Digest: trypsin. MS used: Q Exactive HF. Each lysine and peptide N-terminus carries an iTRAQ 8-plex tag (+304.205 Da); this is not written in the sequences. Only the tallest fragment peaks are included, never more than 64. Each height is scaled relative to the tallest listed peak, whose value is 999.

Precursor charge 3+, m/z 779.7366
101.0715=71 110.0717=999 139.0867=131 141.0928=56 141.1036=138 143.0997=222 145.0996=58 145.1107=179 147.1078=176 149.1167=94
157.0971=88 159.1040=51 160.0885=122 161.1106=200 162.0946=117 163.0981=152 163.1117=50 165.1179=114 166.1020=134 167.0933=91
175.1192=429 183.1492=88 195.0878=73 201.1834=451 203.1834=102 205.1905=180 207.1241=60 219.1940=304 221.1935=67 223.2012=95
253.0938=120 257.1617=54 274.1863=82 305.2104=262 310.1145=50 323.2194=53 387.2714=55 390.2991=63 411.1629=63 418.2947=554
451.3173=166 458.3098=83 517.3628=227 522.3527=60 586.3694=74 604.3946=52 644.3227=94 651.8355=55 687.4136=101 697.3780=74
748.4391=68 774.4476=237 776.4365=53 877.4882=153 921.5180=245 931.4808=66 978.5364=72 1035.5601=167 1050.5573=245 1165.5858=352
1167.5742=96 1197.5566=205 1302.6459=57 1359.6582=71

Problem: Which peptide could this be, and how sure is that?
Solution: IVSSGETGHDEFSTQALVR, 99%

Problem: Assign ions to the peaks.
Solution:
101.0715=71 [imm Q] 110.0717=999 [imm H] 139.0867=131 [unknown] 141.0928=56 [unknown] 141.1036=138 [unknown] 143.0997=222 [unknown] 145.0996=58 [unknown] 145.1107=179 [unknown] 147.1078=176 [unknown] 149.1167=94 [unknown]
157.0971=88 [unknown] 159.1040=51 [unknown] 160.0885=122 [unknown] 161.1106=200 [unknown] 162.0946=117 [unknown] 163.0981=152 [unknown] 163.1117=50 [unknown] 165.1179=114 [unknown] 166.1020=134 [unknown] 167.0933=91 [internal GH-CO]
175.1192=429 [y1] 183.1492=88 [unknown] 195.0878=73 [internal GH] 201.1834=451 [unknown] 203.1834=102 [unknown] 205.1905=180 [unknown] 207.1241=60 [unknown] 219.1940=304 [unknown] 221.1935=67 [unknown] 223.2012=95 [unknown]
253.0938=120 [internal HD] 257.1617=54 [y2-NH3] 274.1863=82 [y2] 305.2104=262 [intact tag] 310.1145=50 [internal GHD] 323.2194=53 [unknown] 387.2714=55 [y3] 390.2991=63 [a1] 411.1629=63 [internal TGHD] 418.2947=554 [b1]
451.3173=166 [unknown] 458.3098=83 [y4] 517.3628=227 [b2] 522.3527=60 [unknown] 586.3694=74 [y5] 604.3946=52 [b3] 644.3227=94 [b10 2+] 651.8355=55 [y11 2+] 687.4136=101 [y6] 697.3780=74 [unknown]
748.4391=68 [b5] 774.4476=237 [y7] 776.4365=53 [unknown] 877.4882=153 [b6] 921.5180=245 [y8] 931.4808=66 [unknown] 978.5364=72 [b7] 1035.5601=167 [b8] 1050.5573=245 [y9] 1165.5858=352 [y10]
1167.5742=96 [unknown] 1197.5566=205 [unknown] 1302.6459=57 [y11] 1359.6582=71 [y12]

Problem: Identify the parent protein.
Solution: Spectrin beta chain (A0A3Q1EPW2), residues 744 to 762 (other genes whose proteins hold it: 2).